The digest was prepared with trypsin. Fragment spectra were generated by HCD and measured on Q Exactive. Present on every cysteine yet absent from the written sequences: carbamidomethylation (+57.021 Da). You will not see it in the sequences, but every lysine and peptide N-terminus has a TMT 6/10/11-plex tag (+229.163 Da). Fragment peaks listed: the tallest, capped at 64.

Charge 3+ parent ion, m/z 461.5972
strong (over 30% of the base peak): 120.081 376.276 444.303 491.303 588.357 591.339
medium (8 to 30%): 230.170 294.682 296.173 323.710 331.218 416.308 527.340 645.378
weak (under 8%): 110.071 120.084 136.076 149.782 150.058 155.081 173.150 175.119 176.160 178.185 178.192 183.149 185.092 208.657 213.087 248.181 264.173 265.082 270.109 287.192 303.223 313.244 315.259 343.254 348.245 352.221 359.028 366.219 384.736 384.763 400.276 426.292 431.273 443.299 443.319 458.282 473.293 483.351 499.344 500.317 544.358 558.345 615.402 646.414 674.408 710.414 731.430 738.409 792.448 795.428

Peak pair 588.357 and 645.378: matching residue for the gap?
Observed 57.021, residue mass 57.021, matched to glycine (G).

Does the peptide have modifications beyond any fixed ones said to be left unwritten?
Yes, it bears oxidation on M3.

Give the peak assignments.
y1 +K 376.276 | y2 +D 491.303 | y3 +P 588.357 | y3^2 294.682 | y4 +G 645.378 | y5 +F 792.448 | b1 +T 331.218 | b2 +I 444.303 | b3 +M(ox) 591.339 | b4 +F 738.409 | b5 +G 795.428 | y2-H2O 473.293 | b2-H2O 426.292 | b3-CH4SO 527.340 | b4-CH4SO 674.408 | b5-CH4SO 731.430 | a1 303.223 | a2 416.308 | a4 710.414 | int. GP 155.081 | int. PD-CO 185.092 | int. PD 213.087 | int. GPD 270.109 | Imm-F 120.081 | cleaved tag 230.170

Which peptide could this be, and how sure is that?
TIM(ox)FGPDK, 0.99

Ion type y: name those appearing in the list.
y1, y2, y3, y4 and y5.

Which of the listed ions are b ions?
b1, b2, b3, b4 and b5.

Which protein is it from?
Calnexin (CANX, P27824), residues 186 to 193.

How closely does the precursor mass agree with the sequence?
Compared with the calculated m/z (461.5966), the error amounts to +1.2 ppm.